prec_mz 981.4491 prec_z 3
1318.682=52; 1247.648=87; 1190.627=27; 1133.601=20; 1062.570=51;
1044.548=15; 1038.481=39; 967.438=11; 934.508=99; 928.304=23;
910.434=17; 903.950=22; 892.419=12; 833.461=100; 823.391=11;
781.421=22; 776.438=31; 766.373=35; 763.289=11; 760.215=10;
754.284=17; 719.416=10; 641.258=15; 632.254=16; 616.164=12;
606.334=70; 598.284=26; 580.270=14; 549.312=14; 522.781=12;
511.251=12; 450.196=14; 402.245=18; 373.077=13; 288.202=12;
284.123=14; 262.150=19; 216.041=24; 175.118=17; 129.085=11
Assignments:
175.12,y1+
216.04,imm(Y(ph))
284.12,PAD internal
288.20,y2+
373.08,Y[Phospho]E internal
402.25,y3+
511.25,b5+
522.78,y10-H2O++
549.31,y4+
580.27,b6-H2O+
598.28,b6+
606.33,y5+
719.42,y6+
766.37,b8+
776.44,y7+
823.39,b9+
833.46,y8+
892.42,b10-H2O+
934.51,y9+
967.44,b11+
1038.48,b12+
1044.55,y10-H2O+
1062.57,y10+
1133.60,y11+
1190.63,y12+
1247.65,y13+
1318.68,y14+
Match: VPADQSPAGSGAY[Phospho]EDVAGGAQTGGLGFNLR (strong); alternatively VPADQSPAGS[Phospho]GAYEDVAGGAQTGGLGFNLR (very weak)
The doubt is over which residue is modified.
Formula: C122H189N36O47P
Precursor mass error: +0.4 ppm
Bond coverage: 20 of 29
From protein: Tyrosine-protein phosphatase non-receptor type 18 (PTPN18, Q99952)
Taxon: Homo sapiens
Precursor neutral mass: 2941.325 Da
Order not fixed by the main ion series: V1-Q5, P7-A8, S10-G11, Y13-V16

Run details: The sample material stems from Homo sapiens. Sample details: material: cancer cell line. Digestion was done with trypsin. Spectrometer: Q Exactive Plus.